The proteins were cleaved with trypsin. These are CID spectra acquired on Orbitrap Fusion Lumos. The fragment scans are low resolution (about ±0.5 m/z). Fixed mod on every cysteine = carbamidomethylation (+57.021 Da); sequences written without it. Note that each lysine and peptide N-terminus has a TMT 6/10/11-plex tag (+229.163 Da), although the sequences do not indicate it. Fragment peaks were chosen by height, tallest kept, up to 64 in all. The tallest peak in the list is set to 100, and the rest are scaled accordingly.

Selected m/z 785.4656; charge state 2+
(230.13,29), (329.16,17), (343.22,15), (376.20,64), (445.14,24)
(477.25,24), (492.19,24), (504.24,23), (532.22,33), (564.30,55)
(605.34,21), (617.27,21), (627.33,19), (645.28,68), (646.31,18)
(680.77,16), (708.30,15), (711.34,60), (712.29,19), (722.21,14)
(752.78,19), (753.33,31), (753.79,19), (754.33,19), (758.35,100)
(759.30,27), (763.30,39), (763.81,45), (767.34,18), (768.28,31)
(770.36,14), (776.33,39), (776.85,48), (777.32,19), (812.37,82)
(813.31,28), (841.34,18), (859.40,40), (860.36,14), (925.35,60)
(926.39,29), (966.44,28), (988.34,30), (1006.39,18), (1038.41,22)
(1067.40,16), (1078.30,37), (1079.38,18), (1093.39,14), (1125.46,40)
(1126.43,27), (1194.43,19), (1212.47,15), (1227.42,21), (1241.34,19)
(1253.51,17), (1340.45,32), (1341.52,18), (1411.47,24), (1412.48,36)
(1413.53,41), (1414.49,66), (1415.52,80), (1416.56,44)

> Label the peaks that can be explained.
376.20 = y1+ | 477.25 = y2+ | 564.30 = y3+ | 711.34 = y4+ | 812.37 = y5+ | 925.35 = y6+ | 1038.41 = y7+ | 1125.46 = y8+ | 1253.51 = y9+ | 445.14 = b2+ | 532.22 = b3+ | 645.28 = b4+ | 758.35 = b5+ | 859.40 = b6+ | 1006.39 = b7+ | 1093.39 = b8+ | 1194.43 = b9+ | 841.34 = b6-H2O+ | 504.24 = a3+ | 617.27 = a4+ | 627.33 = b4-H2O+ or y9++ | 776.85 = precursor-H2O++ | 646.31 = b4+ M+1 | 712.29 = y4+ M+1 | 759.30 = b5+ M+1 | 813.31 = y5+ M+1 | 860.36 = b6+ M+1 | 926.39 = y6+ M+1 | 1126.43 = y8+ M+1

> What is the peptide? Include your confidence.
SQSLLTFSTK
Conf.: near certain, 99%
Alternative assignments: none close